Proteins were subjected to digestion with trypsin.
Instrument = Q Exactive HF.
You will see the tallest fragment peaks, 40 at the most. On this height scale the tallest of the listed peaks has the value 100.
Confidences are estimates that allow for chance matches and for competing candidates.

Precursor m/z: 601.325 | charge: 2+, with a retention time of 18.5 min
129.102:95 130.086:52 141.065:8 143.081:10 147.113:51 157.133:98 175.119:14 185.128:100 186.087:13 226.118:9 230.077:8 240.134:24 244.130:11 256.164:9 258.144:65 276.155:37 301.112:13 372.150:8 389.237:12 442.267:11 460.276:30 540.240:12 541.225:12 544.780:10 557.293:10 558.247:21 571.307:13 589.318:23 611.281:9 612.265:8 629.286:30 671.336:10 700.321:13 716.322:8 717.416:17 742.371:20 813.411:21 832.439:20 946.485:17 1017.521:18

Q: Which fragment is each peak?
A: 185.128 b2 | 157.133 a2 | 129.102 y1-H2O | 258.144 y2-H2O | 130.086 y1-NH3 | 147.113 y1 | 276.155 y2 | 460.276 y4 | 589.318 y5 | 813.411 b8 | 742.371 b7 | 832.439 y7 | 1017.521 y9 | 717.416 y6 | 946.485 y8 | 301.112 int(AND) | 186.087 int(AN) | 571.307 y5-H2O | 389.237 y3 | 442.267 y4-H2O | 244.130 int(DK) | 544.780 y10 2+ | 143.081 int(AA) | 256.164 b3 | 230.077 int(ND) | 372.150 int(AAND)

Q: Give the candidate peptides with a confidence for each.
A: LAANDKEAIEK [99%]

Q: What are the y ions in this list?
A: y1, y2, y3, y4, y5, y6, y7, y8, y9 and y10.

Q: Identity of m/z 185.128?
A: The signal at m/z 185.128 corresponds to b2, namely the first 2 residues (LA), charge 1+.